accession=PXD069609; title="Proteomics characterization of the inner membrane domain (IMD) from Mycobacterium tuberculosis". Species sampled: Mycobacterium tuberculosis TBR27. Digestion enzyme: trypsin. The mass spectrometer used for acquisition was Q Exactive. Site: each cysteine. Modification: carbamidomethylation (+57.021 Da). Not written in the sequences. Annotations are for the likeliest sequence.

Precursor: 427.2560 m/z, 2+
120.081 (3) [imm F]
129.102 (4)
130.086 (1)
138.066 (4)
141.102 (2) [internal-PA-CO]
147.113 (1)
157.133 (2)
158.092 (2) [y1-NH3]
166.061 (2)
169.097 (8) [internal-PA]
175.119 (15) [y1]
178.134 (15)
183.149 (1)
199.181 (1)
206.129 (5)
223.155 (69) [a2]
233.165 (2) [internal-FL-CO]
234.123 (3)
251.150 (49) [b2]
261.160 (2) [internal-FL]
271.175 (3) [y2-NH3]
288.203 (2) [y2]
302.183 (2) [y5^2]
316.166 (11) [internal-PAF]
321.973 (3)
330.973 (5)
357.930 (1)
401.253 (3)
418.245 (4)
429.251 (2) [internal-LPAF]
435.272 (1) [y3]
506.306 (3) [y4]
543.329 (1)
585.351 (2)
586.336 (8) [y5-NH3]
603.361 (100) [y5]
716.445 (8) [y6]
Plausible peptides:
  HLPAFLR, near certain
PTMs: none
Calculated monoisotopic mass: 852.4970 Da
Error: +0.5 ppm
Bonds covered: 6 of 6
Source protein: Phthiotriol/phenolphthiotriol dimycocerosates methyltransferase (Rv2952, P9WIN3)
Residues: 231-237
Order not shown by the fragments: none